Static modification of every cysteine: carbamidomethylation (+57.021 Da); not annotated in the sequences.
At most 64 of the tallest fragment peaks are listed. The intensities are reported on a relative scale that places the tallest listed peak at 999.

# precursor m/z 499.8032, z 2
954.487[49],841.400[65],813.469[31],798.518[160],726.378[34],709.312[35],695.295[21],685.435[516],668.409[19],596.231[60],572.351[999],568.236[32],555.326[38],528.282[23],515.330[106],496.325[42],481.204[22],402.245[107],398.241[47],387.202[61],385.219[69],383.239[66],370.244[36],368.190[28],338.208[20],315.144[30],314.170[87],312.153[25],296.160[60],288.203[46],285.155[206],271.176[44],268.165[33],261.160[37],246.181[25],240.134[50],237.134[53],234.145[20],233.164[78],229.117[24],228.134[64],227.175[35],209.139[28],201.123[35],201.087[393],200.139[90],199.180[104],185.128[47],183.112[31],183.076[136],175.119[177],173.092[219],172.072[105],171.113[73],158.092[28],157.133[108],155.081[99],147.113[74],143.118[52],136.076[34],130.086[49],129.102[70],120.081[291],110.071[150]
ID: EALLGINLR [high, 99%]
Modifications: none; Calculated monoisotopic mass: 997.5920 Da; Matched intensity: 67%; Bond coverage: 7 of 8; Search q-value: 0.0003; Order not shown by the fragments: E1-A2
Peak assignments:
y1+ 175.119
y2+ 288.203
y3+ 402.245
y4+ 515.330
y5+ 572.351
y6+ 685.435
y7+ 798.518
b2+ 201.087
b3+ 314.170
y1-NH3+ 158.092
y2-NH3+ 271.176
y3-NH3+ 385.219
y5-NH3+ 555.326
y6-NH3+ 668.409
b2-H2O+ 183.076
b3-H2O+ 296.160
a2+ 173.092
LG-CO internal 143.118
AL-CO internal 157.133
LG internal 171.113
AL internal 185.128
LL-CO internal 199.180
IN-CO internal 200.139
LL internal 227.175
IN internal 228.134
GIN internal 285.155
LGIN internal 398.241

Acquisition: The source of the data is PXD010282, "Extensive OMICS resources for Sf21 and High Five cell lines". The study covers Spodoptera frugiperda and Trichoplusia ni. Digestion: trypsin. Charge deconvolution was applied to those fragments whose charge was readable.